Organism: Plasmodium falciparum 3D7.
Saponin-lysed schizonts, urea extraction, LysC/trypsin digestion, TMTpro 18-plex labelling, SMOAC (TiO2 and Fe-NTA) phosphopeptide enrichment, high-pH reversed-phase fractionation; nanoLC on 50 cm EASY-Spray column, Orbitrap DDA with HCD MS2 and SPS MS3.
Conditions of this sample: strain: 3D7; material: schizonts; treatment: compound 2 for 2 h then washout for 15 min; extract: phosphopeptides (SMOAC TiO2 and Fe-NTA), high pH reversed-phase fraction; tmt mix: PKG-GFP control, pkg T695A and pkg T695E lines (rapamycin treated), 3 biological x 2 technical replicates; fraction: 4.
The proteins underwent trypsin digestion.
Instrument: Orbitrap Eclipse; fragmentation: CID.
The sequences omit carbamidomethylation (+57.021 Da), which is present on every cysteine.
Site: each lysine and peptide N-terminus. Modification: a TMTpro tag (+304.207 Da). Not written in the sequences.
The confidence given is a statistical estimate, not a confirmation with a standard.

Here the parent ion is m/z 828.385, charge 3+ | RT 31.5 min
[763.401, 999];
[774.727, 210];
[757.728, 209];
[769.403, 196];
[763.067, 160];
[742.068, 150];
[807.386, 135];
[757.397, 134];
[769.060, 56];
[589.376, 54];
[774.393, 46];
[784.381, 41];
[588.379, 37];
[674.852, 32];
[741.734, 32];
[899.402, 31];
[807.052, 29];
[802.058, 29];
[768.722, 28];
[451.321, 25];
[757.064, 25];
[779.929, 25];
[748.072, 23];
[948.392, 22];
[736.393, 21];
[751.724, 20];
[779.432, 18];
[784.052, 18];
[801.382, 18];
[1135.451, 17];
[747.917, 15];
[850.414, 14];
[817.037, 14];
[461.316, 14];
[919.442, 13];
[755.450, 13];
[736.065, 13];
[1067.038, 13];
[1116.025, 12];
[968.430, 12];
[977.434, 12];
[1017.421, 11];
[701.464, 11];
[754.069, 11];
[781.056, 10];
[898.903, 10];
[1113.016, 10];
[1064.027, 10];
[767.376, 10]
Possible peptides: {"RQPS(ph)S(ph)DNANNSM(ox)IHK": 0.80, "something else": 0.20}
Observed mass: 2482.133 Da
Fragment ions: {"451.321": "y1", "461.316": "b1", "588.379": "y2", "589.376": "b2", "674.852": "y9^2+", "701.464": "y3", "755.450": "b4-98", "807.052": "p-64^3+", "898.903": "y13-98^2+", "899.402": "b13-98^2+", "948.392": "b13^2+", "1135.451": "b6"}